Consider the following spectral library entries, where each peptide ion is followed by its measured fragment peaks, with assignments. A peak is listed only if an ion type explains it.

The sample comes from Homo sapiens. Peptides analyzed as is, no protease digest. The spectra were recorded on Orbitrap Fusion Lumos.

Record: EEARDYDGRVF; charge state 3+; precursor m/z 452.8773
120.08 9 F immonium
136.08 55 Y immonium
166.09 7 y1
173.09 6 internal EA-CO
201.09 3 internal EA
214.13 3 internal GR
231.10 5 a2
241.08 12 b2-H2O
251.10 7 internal DY-CO
259.09 3 b2
265.15 2 y2
272.14 2 internal RD
279.10 2 internal DY
312.12 2 b3-H2O
313.20 2 internal GRV
329.16 4 internal DGR
343.17 4 y8+++
421.25 3 y3
428.22 3 internal DGRV
468.22 29 b4-H2O
478.28 70 y4
550.22 5 internal RDYD
575.29 7 y5-H2O
583.25 100 b5-H2O
593.30 83 y5
746.31 13 b6-H2O
756.36 7 y6
853.38 2 y7-H2O
861.33 3 b7-H2O
871.39 7 y7
1009.48 10 y8-H2O
1027.49 29 y8
1074.46 13 b9-H2O
1080.52 11 y9-H2O
1098.53 82 y9
1209.56 9 y10-H2O
1227.57 22 y10
ID confidence: secure

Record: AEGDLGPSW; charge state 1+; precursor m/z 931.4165
159.09 10 W immonium
173.09 10 a2
201.09 23 b2
205.10 26 y1
242.11 30 internal GPS
274.12 19 y2-H2O
284.09 8 internal EGD-H2O
292.13 45 y2
302.10 14 internal EGD
343.16 10 internal GDLG
373.13 25 b4
389.18 100 y3
428.19 13 y4-H2O
446.20 46 y4
ID confidence: secure